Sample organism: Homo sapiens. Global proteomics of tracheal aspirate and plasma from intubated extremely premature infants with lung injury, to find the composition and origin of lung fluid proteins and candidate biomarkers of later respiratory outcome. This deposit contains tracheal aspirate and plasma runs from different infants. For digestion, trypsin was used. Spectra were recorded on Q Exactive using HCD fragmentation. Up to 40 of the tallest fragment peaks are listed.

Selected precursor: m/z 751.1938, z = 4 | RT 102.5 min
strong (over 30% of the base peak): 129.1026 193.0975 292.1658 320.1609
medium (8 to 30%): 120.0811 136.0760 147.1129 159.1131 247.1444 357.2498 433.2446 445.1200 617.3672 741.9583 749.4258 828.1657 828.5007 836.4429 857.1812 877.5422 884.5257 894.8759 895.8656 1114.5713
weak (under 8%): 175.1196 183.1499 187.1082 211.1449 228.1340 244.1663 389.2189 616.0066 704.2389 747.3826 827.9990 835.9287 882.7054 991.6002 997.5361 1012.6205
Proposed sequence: (cam)-YVLSPYKLNLVATPLFLKPGIPYPIK, 0.35
Assignments:
- y1, 147.1129
- y3, 357.2498
- y5, 617.3672
- y8, 884.5257
- y9, 1012.6205
- y13(2+), 741.9583
- y15(2+), 827.9990
- y16(2+), 877.5422
- y23(3+), 857.1812
- y24(3+), 894.8759
- b2, 320.1609
- b3, 433.2446
- y1-H2O, 129.1026
- a1, 193.0975
- a2, 292.1658
- int(PL-CO), 183.1499
- int(PL), 211.1449
- int(LN), 228.1340
- int(PYK), 389.2189
- Imm-F, 120.0811
- Imm-Y, 136.0760